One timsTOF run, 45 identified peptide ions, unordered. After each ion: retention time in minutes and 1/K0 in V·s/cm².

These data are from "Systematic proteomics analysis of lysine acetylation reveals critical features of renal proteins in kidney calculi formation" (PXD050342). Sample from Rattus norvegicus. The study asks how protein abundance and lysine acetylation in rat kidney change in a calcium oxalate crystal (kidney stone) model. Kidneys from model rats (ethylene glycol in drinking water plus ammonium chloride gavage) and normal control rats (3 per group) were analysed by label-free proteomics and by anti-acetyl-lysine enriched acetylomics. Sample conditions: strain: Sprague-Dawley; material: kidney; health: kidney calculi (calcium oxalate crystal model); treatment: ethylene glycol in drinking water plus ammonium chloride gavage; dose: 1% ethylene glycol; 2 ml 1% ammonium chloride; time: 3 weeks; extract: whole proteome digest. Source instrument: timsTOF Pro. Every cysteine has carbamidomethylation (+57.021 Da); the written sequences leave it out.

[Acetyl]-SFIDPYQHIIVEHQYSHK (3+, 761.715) RT 58.8 min; 1/K0 = 1.012
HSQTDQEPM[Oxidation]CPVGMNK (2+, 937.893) RT 12.5 min; 1/K0 = 1.124
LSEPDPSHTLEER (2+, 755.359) RT 24.4 min; 1/K0 = 1.041
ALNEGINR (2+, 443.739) RT 11.6 min; 1/K0 = 0.800
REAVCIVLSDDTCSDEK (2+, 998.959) RT 35.4 min; 1/K0 = 1.154
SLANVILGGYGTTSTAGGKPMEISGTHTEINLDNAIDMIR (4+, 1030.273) RT 78.7 min; 1/K0 = 1.261
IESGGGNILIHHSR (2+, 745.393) RT 15.2 min; 1/K0 = 1.072
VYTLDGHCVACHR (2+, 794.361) RT 16.8 min; 1/K0 = 1.078
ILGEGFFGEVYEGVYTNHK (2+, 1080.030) RT 76.2 min; 1/K0 = 1.314
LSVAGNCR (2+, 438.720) RT 10.2 min; 1/K0 = 0.792
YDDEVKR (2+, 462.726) RT 7.6 min; 1/K0 = 0.829
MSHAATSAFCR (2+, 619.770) RT 11.7 min; 1/K0 = 0.944
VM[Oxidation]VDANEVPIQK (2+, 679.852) RT 31.6 min; 1/K0 = 0.985
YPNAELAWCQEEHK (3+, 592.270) RT 36.5 min; 1/K0 = 0.862
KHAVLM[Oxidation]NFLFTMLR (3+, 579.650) RT 74.0 min; 1/K0 = 0.839
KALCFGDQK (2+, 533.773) RT 13.0 min; 1/K0 = 0.918
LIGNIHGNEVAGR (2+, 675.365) RT 19.5 min; 1/K0 = 1.017
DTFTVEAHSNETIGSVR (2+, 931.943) RT 35.2 min; 1/K0 = 1.155
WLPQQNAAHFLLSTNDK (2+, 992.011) RT 59.9 min; 1/K0 = 1.178
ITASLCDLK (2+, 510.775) RT 35.6 min; 1/K0 = 0.858
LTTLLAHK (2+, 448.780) RT 19.4 min; 1/K0 = 0.838
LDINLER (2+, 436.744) RT 36.3 min; 1/K0 = 0.799
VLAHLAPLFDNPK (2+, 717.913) RT 54.4 min; 1/K0 = 1.097
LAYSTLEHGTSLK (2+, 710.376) RT 30.0 min; 1/K0 = 1.072
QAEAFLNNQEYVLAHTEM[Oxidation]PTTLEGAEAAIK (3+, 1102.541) RT 69.3 min; 1/K0 = 1.173
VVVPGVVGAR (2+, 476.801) RT 35.8 min; 1/K0 = 0.851
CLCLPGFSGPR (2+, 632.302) RT 59.0 min; 1/K0 = 0.953
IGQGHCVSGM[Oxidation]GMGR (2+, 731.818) RT 8.6 min; 1/K0 = 1.045
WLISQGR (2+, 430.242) RT 34.0 min; 1/K0 = 0.811
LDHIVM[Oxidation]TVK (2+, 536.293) RT 15.6 min; 1/K0 = 0.927
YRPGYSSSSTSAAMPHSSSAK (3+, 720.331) RT 11.6 min; 1/K0 = 1.002
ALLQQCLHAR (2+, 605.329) RT 22.3 min; 1/K0 = 0.951
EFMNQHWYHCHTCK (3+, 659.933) RT 18.6 min; 1/K0 = 0.908
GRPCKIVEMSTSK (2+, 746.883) RT 10.6 min; 1/K0 = 1.036
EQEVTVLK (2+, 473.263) RT 27.6 min; 1/K0 = 0.843
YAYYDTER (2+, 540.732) RT 17.3 min; 1/K0 = 0.933
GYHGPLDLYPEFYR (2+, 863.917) RT 65.2 min; 1/K0 = 1.135
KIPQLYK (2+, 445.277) RT 20.2 min; 1/K0 = 0.821
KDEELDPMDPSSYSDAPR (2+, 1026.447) RT 41.8 min; 1/K0 = 1.189
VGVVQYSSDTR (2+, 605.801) RT 19.3 min; 1/K0 = 0.911
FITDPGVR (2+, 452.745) RT 26.7 min; 1/K0 = 0.803
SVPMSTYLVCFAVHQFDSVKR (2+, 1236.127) RT 81.5 min; 1/K0 = 1.362
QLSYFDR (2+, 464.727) RT 29.8 min; 1/K0 = 0.825
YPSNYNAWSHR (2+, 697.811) RT 21.7 min; 1/K0 = 0.996
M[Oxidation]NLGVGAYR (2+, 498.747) RT 22.5 min; 1/K0 = 0.856